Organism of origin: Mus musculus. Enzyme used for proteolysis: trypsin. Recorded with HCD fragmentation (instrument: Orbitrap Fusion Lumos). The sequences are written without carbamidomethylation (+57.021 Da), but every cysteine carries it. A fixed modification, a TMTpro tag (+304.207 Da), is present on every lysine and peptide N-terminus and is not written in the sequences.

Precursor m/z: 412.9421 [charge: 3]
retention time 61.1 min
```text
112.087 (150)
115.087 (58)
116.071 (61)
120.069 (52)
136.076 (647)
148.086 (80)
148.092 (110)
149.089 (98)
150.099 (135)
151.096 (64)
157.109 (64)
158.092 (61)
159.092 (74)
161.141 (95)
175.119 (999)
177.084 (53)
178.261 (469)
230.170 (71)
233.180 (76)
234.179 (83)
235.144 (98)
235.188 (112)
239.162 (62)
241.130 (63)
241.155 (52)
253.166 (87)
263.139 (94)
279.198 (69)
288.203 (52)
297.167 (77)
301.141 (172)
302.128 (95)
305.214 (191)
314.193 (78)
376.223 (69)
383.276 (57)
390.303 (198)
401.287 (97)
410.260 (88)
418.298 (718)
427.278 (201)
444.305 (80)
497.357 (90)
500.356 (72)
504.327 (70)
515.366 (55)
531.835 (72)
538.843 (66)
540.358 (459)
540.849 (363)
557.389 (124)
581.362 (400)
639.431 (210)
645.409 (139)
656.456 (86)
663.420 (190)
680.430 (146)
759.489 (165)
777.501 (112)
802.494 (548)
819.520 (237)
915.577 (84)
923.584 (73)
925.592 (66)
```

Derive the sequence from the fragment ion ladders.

In neutral form, the 3+ precursor at m/z 412.9421 has a mass of 1235.804 Da.

The y ladder begins at 19.018 (water plus a proton) and is read from the C-terminus:
y1 175.119: +156.101 = R
y3 444.305: +269.186 = a gap, perhaps L/I + R
y4 557.389: +113.084 = L/I
y5 656.456: +99.067 = V
y6 819.520: +163.064 = Y
Mass difference, last y ion to MH+: 417.29 = L/I with the terminal +304.21

Beginning at a proton (1.007), read the b ions from the N-terminus:
b1 418.298: +417.291 = L/I with the terminal +304.21
b2 581.362: +163.064 = Y
b3 680.430: +99.068 = V

These singly charged ions give only part of the sequence: LYVL[gap 269.186]R. Any L could be I.

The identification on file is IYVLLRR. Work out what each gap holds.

LR weighs 269.185, for the gap of 269.186.
Whole peptide: calculated 1235.804 Da, measured 1235.804.

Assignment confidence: 0.95
Alternative assignments: LYVLLRR (0.05)
Peak identities for the first candidate:
175.119  y1
444.305  y3
557.389  y4
279.198  y4²⁺
656.456  y5
819.520  y6
410.260  y6²⁺
418.298  b1
581.362  b2
680.430  b3
157.109  y1-H2O
158.092  y1-NH3
314.193  y2-NH3
427.278  y3-NH3
540.358  y4-NH3
639.431  y5-NH3
802.494  y6-NH3
390.303  a1
235.144  internal-YV-CO
263.139  internal-YV
376.223  internal-YVL
383.276  internal-LLR
112.087  Imm-R-NH3
136.076  Imm-Y
305.214  whole tag